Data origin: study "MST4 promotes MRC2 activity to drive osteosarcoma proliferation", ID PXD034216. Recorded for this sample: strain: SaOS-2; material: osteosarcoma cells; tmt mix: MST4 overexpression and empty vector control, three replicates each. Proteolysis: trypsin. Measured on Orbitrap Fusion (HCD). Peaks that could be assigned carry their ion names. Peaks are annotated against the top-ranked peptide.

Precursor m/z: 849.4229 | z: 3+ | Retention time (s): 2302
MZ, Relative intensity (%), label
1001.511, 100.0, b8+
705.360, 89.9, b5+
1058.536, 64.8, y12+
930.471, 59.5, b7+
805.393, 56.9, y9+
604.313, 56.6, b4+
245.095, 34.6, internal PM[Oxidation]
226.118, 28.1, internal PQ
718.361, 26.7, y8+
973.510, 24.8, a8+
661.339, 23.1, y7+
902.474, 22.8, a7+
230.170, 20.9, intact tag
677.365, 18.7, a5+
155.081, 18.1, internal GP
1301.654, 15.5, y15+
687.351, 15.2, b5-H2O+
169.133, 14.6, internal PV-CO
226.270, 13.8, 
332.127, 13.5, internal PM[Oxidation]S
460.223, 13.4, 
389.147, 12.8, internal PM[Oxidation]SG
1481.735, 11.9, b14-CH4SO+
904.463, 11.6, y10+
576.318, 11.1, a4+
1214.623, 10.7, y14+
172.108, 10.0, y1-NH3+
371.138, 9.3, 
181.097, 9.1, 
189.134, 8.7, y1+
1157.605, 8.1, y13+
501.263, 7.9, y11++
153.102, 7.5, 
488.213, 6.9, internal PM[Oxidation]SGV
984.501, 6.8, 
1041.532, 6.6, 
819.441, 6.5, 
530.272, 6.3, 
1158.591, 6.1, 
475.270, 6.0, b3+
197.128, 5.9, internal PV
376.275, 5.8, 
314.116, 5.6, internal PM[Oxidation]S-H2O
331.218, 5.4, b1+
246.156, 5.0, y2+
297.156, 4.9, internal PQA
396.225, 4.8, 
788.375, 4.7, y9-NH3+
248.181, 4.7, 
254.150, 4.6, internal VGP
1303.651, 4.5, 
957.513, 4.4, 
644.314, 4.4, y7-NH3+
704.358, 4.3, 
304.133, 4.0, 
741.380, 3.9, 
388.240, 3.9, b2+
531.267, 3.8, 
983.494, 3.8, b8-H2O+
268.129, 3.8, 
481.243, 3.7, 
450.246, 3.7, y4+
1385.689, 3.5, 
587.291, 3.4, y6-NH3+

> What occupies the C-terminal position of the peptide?
That is arginine (R).

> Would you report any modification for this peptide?
Yes. On the peptide: a TMT 6/10/11-plex tag on the N-terminus, oxidation on M10 and methylation on R25.

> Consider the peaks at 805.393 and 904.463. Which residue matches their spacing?
With a residue mass of 99.068, valine (V) matches the gap of 99.070.

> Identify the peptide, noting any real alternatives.
[TMT6plex]-TGSETPQAPM[Oxidation]SGVGPVSGGPGGFGR[Methyl] 0.85 / [TMT6plex]-TGSETPQAP[Oxidation]MSGVGPVSGGPGGFGR[Methyl] 0.05
The peaks do not settle the modification site.

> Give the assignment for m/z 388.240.
The m/z 388.240 peak is b2+, meaning the first 2 residues (TG), charge 1+.